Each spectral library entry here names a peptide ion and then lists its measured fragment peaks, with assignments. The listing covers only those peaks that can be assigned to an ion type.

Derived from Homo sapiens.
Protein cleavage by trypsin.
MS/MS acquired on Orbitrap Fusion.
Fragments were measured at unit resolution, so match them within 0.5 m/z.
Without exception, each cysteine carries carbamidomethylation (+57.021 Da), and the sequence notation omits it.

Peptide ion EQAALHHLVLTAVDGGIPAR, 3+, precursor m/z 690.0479
{175.00, 32%} "y1"
{229.08, 27%} "y2-NH3 or y4^2"
{258.07, 31%} "b2"
{311.13, 34%} "b3-H2O"
{329.18, 24%} "b3"
{343.08, 42%} "y3"
{394.30, 24%} "b7^2"
{500.15, 33%} "b9^2 or b14^3"
{557.10, 34%} "b10^2 or y16^3"
{570.32, 74%} "y6"
{571.28, 34%} "y6 13C"
{643.15, 29%} "b12^2"
{647.35, 24%} "y19^3"
{685.33, 100%} "y7"
{686.33, 39%} "y7 13C"
{769.35, 29%} "b7-H2O or b15-H2O^2"
{784.45, 45%} "y8"
{855.45, 21%} "y9"
{956.53, 27%} "y10"
{1051.56, 26%} "y11-H2O"
Reliability: 0.99

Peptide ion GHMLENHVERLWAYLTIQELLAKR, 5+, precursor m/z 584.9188
{136.07, 54%} "imm. Y"
{175.08, 35%} "y1"
{195.07, 76%} "b2"
{244.23, 19%} "y4^2"
{326.18, 28%} "b3"
{374.24, 80%} "y3"
{375.19, 24%} "y3 13C"
{410.29, 19%} "b7^2"
{487.34, 100%} "y4"
{488.34, 38%} "y4 13C"
{600.40, 64%} "y5"
{601.42, 31%} "y5 13C"
{617.38, 31%} "b15^3"
{729.47, 67%} "y6"
{730.45, 31%} "y6 13C"
{751.88, 23%} "b12^2"
{787.88, 66%} "b13^2"
{857.43, 38%} "y7"
{858.52, 15%} "y7 13C"
{869.02, 75%} "b14^2"
{925.66, 39%} "b15^2"
{976.32, 19%} "b16^2"
Reliability: 0.99

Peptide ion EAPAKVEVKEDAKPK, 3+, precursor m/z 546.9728
{129.19, 100%} "y1-H2O"
{173.14, 41%} "a2"
{183.12, 45%} "b2-H2O"
{226.22, 44%} "y2-H2O"
{244.32, 50%} "y2"
{298.35, 36%} "b3"
{372.52, 17%} "y3"
{408.38, 28%} "y7^2"
{412.87, 24%} "b8^2"
{480.51, 66%} "y13^3"
{558.42, 26%} "y5"
{636.13, 50%} "y11^2"
{669.53, 18%} "y6-H2O"
{720.09, 98%} "y13^2"
Reliability: 0.99

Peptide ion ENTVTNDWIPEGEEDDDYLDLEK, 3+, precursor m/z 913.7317
{129.16, 10%} "y1-H2O"
{136.15, 11%} "imm. Y"
{147.07, 10%} "y1"
{159.07, 22%} "imm. W"
{227.09, 22%} "b2-NH3"
{244.24, 10%} "b2"
{258.17, 9%} "y2-H2O"
{276.21, 12%} "y2"
{327.13, 11%} "b3-H2O"
{389.23, 15%} "y3"
{426.23, 8%} "b4-H2O"
{504.32, 12%} "y4"
{527.20, 5%} "b5-H2O"
{617.29, 10%} "y5"
{756.41, 8%} "b7-H2O"
{774.19, 8%} "b7"
{780.34, 12%} "y6"
{824.86, 5%} "y14-H2O^2"
{834.02, 100%} "y14^2"
{865.26, 6%} "b15^2"
{890.50, 8%} "y15^2"
{943.33, 11%} "b8-NH3"
{960.17, 10%} "b8"
{1125.62, 9%} "y9"
{1440.60, 10%} "y12"
Reliability: 0.99